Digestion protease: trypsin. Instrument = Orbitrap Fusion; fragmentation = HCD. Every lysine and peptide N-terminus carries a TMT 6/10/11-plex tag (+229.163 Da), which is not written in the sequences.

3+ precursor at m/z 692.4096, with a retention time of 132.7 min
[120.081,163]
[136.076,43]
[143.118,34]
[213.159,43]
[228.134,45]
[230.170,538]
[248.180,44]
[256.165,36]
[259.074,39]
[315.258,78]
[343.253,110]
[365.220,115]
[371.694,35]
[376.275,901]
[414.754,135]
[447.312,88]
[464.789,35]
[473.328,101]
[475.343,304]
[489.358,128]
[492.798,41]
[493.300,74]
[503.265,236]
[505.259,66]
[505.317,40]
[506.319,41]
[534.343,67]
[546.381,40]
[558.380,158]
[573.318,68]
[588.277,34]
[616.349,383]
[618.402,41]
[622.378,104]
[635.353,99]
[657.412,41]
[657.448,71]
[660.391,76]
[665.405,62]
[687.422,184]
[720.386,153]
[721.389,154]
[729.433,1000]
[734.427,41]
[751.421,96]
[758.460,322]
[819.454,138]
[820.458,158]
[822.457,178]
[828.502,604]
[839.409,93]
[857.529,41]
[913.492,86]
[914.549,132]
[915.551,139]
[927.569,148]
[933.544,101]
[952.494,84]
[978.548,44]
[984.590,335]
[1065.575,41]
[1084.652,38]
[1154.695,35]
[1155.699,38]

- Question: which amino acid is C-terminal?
  Residue: lysine (K).

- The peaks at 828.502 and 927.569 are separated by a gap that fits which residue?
  They sit 99.067 apart, and that matches valine (V) (residue mass 99.068).

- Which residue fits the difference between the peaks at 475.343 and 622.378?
  Observed 147.035, residue mass 147.035, matched to methionine (M) with oxidation.

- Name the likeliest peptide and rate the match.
  SADILVVGIGVAEM[Oxidation]VK, confident

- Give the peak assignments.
  213.159	int. LV
228.134	int. GIG
230.170	cleaved tag
256.165	int. VVG
376.275	y1
475.343	y2
503.265	b3
558.380	y3-CH4SO
616.349	b4
622.378	y3
687.422	y4-CH4SO
729.433	b5
751.421	y4
758.460	y5-CH4SO
822.457	y5
828.502	b6
857.529	y6-CH4SO
914.549	y7-CH4SO
915.551	y7-CH4SO 13C
927.569	b7
978.548	y7
984.590	b8
1084.652	y9-CH4SO
1154.695	b10
1155.699	b10 13C